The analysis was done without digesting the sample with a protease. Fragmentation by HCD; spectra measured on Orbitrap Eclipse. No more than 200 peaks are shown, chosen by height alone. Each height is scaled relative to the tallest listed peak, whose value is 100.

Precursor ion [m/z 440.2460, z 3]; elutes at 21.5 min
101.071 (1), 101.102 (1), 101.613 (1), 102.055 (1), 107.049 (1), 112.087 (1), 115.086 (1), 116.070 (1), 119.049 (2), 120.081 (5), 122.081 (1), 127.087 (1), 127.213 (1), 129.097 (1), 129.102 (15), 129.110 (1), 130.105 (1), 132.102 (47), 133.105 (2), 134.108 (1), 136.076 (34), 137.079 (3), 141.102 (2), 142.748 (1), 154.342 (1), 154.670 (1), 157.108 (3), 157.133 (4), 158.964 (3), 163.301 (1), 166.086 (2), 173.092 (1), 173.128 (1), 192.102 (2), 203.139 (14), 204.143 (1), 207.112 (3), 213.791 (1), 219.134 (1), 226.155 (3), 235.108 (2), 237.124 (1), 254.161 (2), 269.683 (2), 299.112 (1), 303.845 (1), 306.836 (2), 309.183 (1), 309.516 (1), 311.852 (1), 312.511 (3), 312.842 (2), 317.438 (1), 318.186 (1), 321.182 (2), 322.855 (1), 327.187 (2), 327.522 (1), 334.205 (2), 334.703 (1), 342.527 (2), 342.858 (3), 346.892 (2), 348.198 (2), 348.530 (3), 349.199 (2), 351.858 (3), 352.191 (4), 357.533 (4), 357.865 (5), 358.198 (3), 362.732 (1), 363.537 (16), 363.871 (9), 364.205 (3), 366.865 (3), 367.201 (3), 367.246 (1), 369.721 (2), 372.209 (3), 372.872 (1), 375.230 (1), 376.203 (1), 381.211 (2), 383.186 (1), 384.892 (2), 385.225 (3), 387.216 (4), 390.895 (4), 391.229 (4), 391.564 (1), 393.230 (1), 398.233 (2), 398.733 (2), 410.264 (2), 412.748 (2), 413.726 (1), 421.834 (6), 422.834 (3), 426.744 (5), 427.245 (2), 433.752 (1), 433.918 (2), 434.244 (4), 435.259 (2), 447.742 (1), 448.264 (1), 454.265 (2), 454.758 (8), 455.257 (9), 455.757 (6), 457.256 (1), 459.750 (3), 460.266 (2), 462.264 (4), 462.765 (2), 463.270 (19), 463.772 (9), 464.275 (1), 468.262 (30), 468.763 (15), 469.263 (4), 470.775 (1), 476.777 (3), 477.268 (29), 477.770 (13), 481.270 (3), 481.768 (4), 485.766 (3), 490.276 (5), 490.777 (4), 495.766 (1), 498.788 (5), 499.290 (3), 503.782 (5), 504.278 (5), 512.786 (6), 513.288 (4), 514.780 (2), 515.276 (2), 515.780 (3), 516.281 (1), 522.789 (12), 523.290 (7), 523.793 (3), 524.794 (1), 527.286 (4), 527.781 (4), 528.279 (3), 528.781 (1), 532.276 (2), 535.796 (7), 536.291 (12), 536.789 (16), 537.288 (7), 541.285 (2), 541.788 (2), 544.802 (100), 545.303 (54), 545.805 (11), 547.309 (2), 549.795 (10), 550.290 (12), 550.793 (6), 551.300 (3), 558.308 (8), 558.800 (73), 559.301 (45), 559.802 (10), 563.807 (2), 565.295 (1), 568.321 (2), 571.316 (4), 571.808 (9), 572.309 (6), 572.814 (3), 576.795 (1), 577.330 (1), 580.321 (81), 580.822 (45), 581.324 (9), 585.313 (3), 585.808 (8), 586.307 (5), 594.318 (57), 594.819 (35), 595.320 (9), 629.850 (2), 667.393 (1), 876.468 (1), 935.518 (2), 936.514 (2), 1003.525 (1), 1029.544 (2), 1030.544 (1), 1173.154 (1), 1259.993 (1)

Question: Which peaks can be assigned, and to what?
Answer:
- y1, 132.102
- y2, 203.139
- b2, 254.161
- b3, 410.264
- b4^2, 269.683
- b5^2, 334.205
- b6^2, 398.233
- b7^2, 426.744
- b8^2, 477.268
- b9^2, 558.800
- b10^2, 594.318
- b8-18, 935.518
- b8-18^2, 468.262
- b9-18^2, 549.795
- b9-17^2, 550.290
- b10-18^2, 585.313
- b10-17^2, 585.808
- prec-18^3, 434.244
- YA-28 internal, 207.112
- YA internal, 235.108
- Q immonium, 101.071
- E immonium, 102.055
- R-17 immonium, 112.087
- Y immonium, 136.076
- y1+i, 133.105
- Y immonium+i, 137.079
- y2+i, 204.143
- b5^2+i, 334.703
- b6^2+i, 398.733
- b7^2+i, 427.245
- b8-18^2+i, 468.763
- b8-18^2+2i, 469.263
- b8^2+i, 477.770
- b9-17^2+i, 550.793
- b9-17^2+2i, 551.300
- b9^2+i, 559.301
- b9^2+2i, 559.802
- b10-17^2+i, 586.307
- b10^2+i, 594.819
- b10^2+2i, 595.320
- b8-18+i, 936.514

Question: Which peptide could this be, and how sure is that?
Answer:
#1 RPRKEQGTYAL | 99%

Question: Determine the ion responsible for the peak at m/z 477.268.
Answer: For m/z 477.268, the assignment is b8^2: the first 8 residues (RPRKEQGT), charge 2+.

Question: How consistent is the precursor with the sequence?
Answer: By calculation the m/z is 440.2457, which means an error of +0.6 ppm.

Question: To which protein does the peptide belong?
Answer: Tyrosine-protein kinase ZAP-70 (ZAP70, P43403), residues 190 to 200.

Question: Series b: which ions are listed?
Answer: b2, b3, b4, b5, b6, b7, b8, b9 and b10.